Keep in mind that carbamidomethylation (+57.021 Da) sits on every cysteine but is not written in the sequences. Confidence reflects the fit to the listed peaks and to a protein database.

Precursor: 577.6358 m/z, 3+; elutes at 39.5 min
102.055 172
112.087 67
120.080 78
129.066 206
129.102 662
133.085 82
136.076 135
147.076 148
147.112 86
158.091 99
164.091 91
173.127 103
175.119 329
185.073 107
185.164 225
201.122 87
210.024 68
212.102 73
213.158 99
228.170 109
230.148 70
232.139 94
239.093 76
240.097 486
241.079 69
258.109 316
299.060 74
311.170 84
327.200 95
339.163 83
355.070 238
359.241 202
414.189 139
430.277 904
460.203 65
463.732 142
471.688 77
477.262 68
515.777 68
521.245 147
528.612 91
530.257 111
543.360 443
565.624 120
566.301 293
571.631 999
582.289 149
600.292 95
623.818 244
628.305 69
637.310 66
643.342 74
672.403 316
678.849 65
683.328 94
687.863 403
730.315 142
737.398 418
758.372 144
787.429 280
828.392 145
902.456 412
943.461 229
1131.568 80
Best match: EQVKDTKDDEIAALR [99%]
PTMs: none
Monoisotopic mass: 1729.8846 Da
Error: +0.5 ppm
Share of listed intensity explained: 62%
Cleavages seen: 12 of 14
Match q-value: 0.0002
Fragment ions: 571.631 is prec-H2O+++; 430.277 is y4; 240.097 is b2-H2O; 543.360 is y5; 737.398 is y13++; 902.456 is y8; 687.863 is y12++; 175.119 is y1; 258.109 is b2; 672.403 is y6; 566.301 is y10++; 787.429 is y7; 623.818 is y11++; 359.241 is y3; 102.055 is a1; 582.289 is b5-H2O; 521.245 is b9-H2O++; 463.732 is b8-H2O++; 228.170 is internal-VK; 158.091 is y1-NH3; 600.292 is b5; 683.328 is b6-H2O; 339.163 is b3-H2O; 230.148 is internal-TK; 241.079 is b2-NH3; 515.777 is y9++; 112.087 is imm. R-NH3; 460.203 is internal-DTKD

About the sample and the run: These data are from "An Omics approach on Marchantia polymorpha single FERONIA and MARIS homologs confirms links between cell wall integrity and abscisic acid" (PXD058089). Sample: Marchantia polymorpha. The sample: run type: fraction series; material: thallus with rhizoids; pooled conditions: Tak-1, Tak-2, Mpfer-1, Mpmri-1; extract: strong cation exchange fractionation; fraction: SCX fraction 6. The digest was prepared with trypsin. Fragment spectra were generated by HCD and measured on Q Exactive Plus.